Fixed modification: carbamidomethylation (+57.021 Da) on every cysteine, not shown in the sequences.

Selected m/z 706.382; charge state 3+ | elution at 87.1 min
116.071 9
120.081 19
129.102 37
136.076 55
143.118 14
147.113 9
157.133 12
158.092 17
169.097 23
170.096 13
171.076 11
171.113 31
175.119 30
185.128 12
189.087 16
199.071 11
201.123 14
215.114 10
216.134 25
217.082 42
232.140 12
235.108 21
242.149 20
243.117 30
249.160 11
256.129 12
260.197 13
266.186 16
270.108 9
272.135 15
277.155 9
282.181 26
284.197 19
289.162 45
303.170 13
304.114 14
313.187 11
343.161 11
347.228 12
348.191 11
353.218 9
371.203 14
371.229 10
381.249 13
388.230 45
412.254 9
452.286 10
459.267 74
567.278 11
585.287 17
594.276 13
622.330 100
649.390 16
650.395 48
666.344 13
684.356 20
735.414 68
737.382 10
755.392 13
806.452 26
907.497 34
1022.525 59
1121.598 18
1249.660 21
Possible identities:
#1 TDSPALVALGAVDTALYAVGGR (prob. 99%)
PTMs: none
Cleavages seen: 17 of 21
Precursor neutral mass: 2116.124 Da
Residues the ladder does not order: T1-D2, P4-L6, G10-A11
Peaks accounted for: 175.119 (y1 +R) | 232.140 (y2 +G) | 289.162 (y3 +G) | 388.230 (y4 +V) | 459.267 (y5 +A) | 622.330 (y6 +Y) | 735.414 (y7 +L) | 806.452 (y8 +A) | 907.497 (y9 +T) | 1022.525 (y10 +D) | 1121.598 (y11 +V) | 1249.660 (y13 +GA) | 217.082 (b2 +TD) | 304.114 (b3 +S) | 585.287 (b6 +PAL) | 684.356 (b7 +V) | 755.392 (b8 +A) | 158.092 (y1-NH3) | 215.114 (y2-NH3) | 272.135 (y3-NH3) | 371.203 (y4-NH3) | 199.071 (b2-H2O) | 567.278 (b6-H2O) | 666.344 (b7-H2O) | 737.382 (b8-H2O) | 189.087 (a2) | 143.118 (internal VA-CO) | 157.133 (internal AL-CO) | 169.097 (internal PA) | 171.113 (internal VA) | 185.128 (internal AL) | 235.108 (internal YA) | 242.149 (internal ALG) | 249.160 (internal LY-CO) | 256.129 (internal SPA) | 277.155 (internal LY) | 282.181 (internal PAL) | 284.197 (internal ALV) | 313.187 (internal ALGA) | 343.161 (internal GAVD) | 348.191 (internal ALY) | 381.249 (internal PALV) | 452.286 (internal PALVA) | 136.076 (Y immonium)

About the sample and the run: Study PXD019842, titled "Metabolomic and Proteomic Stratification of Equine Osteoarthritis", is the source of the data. The sample material stems from Equus caballus. Conditions of this sample: material: synovial fluid; extract: ProteoMiner depleted. Digestion enzyme: trypsin. The experiment used Q Exactive as its mass spectrometer.